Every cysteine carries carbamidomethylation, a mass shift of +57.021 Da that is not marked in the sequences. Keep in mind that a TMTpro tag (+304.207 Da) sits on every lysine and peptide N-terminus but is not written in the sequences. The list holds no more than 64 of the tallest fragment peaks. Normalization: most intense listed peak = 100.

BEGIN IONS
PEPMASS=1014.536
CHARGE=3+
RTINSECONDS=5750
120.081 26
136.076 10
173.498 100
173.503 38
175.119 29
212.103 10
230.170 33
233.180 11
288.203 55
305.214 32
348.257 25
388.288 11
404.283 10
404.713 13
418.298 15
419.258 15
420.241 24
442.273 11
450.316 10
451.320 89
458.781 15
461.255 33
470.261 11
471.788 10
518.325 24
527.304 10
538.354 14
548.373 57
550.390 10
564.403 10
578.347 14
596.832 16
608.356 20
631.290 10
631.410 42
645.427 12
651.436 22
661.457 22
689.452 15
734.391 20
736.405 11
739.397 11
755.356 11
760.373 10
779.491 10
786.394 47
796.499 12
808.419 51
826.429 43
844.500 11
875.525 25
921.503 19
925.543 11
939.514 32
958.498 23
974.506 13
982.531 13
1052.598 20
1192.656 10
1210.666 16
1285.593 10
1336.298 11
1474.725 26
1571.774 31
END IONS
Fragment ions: 175.119 is y1 +R, 288.203 is y2 +I, 760.373 is y6, 974.506 is y8 +TI, 1474.725 is y14, 1571.774 is y15 +P, 786.394 is y15²⁺, 608.356 is b3 +TTT, 739.397 is b4 +M, 826.429 is b5 +S, 939.514 is b6 +I, 1052.598 is b7 +L, 1210.666 is b9 +TG, 808.419 is b5-H2O, 921.503 is b6-H2O, 1192.656 is b9-H2O, 120.081 is imm. F, 136.076 is imm. Y, 305.214 is cleaved tag
Best hit: TTTMSILTGLFPPTSGSATIYGHDIR
Match probability: 0.90
Mods: only the fixed ones
Monoisotopic mass: 3040.5864 Da
Bonds covered: 12 of 25
Source protein: ATP-binding cassette sub-family A member 2 (Abca2, Q9ESR9)
Residues: 1031-1056
Precursor neutral mass: 3040.586 Da
Order not shown by the fragments: T1-T3, T8-G9, L10-F11, P13-A18, T19-I20, Y21-D24

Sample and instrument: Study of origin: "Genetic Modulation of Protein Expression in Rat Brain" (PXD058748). The material is from Rattus norvegicus. The sample: material: whole brain. Protease: trypsin. Instrument: Orbitrap Fusion (fragmentation by HCD).